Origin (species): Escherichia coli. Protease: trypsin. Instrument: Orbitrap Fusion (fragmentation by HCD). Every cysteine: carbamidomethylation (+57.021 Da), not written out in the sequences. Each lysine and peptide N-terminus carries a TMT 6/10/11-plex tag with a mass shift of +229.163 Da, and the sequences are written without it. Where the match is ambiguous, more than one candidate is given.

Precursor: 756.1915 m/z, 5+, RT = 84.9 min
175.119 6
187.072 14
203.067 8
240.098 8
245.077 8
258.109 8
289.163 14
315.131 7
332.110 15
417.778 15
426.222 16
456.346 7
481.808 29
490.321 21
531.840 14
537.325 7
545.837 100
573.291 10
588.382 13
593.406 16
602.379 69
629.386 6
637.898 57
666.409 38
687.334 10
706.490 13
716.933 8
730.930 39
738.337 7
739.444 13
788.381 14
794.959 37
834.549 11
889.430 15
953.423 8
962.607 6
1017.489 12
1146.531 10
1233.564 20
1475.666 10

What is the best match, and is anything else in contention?
#1 ILHIQQQLAGEQVALSDEVNQSEQTTNFHNR | 99%

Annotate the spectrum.
y1+ +R = 175.119, y2+ +N = 289.163, y3+ +H = 426.222, y4+ +F = 573.291, y5+ +N = 687.334, y6+ +T = 788.381, y7+ +T = 889.430, y8+ +Q = 1017.489, y9+ +E = 1146.531, y10+ +S = 1233.564, y12+ +NQ = 1475.666, y12++ = 738.337, y16++ = 953.423, b2+ +IL = 456.346, b3+ +H = 593.406, b4+ +I = 706.490, b5+ +Q = 834.549, b5++ = 417.778, b6+ +Q = 962.607, b6++ = 481.808, b7++ +Q = 545.837, b8++ +L = 602.379, b9++ +A = 637.898, b10++ +G = 666.409, b11++ +E = 730.930, b12++ +Q = 794.959, b7-NH3++ = 537.325, b9-NH3++ = 629.386, internal GE = 187.072, internal SD = 203.067, internal EQ-H2O = 240.098, internal DE = 245.077, internal EQ = 258.109, internal GEQ = 315.131, internal SDE = 332.110

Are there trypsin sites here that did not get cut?
It has none.

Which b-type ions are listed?
b2, b3, b4, b5, b6, b7, b8, b9, b10, b11 and b12.